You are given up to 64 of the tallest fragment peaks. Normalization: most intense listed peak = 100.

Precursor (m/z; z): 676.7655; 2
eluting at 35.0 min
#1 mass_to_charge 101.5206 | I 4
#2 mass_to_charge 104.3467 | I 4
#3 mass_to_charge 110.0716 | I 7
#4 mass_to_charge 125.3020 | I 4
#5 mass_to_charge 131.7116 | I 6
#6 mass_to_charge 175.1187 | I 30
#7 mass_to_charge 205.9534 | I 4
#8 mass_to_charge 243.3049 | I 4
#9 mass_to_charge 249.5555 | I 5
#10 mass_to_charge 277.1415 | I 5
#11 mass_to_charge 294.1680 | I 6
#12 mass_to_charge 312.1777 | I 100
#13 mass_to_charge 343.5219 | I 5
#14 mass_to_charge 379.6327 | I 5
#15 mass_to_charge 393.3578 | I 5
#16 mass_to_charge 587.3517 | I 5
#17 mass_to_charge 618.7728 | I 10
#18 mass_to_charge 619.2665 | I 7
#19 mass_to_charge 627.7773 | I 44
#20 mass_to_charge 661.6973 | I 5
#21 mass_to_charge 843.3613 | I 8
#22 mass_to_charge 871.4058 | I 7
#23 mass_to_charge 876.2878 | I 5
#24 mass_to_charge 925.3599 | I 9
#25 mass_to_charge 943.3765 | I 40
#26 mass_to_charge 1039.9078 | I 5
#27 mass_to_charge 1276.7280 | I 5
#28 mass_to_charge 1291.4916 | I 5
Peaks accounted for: 175.1187 y1 | 312.1777 y2 | 843.3613 y7 | 294.1680 y2-H2O | 943.3765 b9-H3PO4 | 627.7773 prec-H3PO4++ | 110.0716 imm(H)
Call: EGS[Phospho]RPMMGDHR
Confidence: high, 90%
Modifications: phosphorylation on S3 | Elemental formula: C49H82N19O20PS2 | Calculated monoisotopic mass: 1351.5163 Da | Matched intensity: 67% | Organism: Homo sapiens | Measured neutral mass: 1351.516 Da | Residues the ladder does not order: E1-R4, P5-D9

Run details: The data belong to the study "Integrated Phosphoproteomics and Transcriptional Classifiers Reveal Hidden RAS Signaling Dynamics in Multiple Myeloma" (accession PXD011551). Source species: Homo sapiens. Conditions of this sample: health: multiple myeloma; strain: MM.1S; extract: phosphopeptide enrichment (Fe3+-IMAC). Peptides were produced with trypsin as the protease. Acquisition details: instrument Q Exactive Plus, fragmentation HCD.